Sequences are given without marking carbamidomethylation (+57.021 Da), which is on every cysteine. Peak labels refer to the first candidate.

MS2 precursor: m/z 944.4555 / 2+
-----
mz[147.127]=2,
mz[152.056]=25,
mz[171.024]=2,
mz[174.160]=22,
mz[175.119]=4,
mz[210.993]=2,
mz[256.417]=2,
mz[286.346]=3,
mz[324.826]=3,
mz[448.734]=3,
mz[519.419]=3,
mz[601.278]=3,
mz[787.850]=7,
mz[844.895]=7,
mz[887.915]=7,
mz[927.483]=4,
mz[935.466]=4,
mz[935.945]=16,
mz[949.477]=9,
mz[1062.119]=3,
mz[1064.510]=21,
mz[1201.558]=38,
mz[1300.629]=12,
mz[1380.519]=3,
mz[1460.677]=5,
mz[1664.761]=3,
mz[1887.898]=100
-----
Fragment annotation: 175.119 y1 | 949.477 y8 | 1064.510 y9 | 1201.558 y10 | 601.278 y10++ | 1300.629 y11 | 1460.677 y12 | 787.850 y13++ | 887.915 y15++ | 935.466 precursor-H2O++ | 935.945 precursor-NH3++ | 1887.898 precursor
Peptide candidates:
1. LSLNCVHDSSINELMR (high, 99%)
Mods: only the fixed ones
Monoisotopic mass: 1886.8979 Da
Error: -0.8 ppm
Explained intensity: 72%
Cleavages seen: 8 of 15
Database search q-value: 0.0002
From protein: Nop domain-containing protein (nol-58, O45012)
Location: 101-116
Protein's organism: Caenorhabditis elegans
Order not fixed by the main ion series: S2-L3, S9-M15

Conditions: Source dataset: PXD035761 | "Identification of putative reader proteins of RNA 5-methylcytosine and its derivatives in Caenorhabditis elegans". The sample derives from Caenorhabditis elegans. Recorded for this sample: material: whole worm lysate, RNA bait pulldown; time: gravid adult; medium: NGM plates with E. coli HB101. Cleaved with trypsin. The instrument was Q Exactive. These are deconvoluted peaks, so an ion of higher charge, the precursor included, can appear at its 1+ m/z.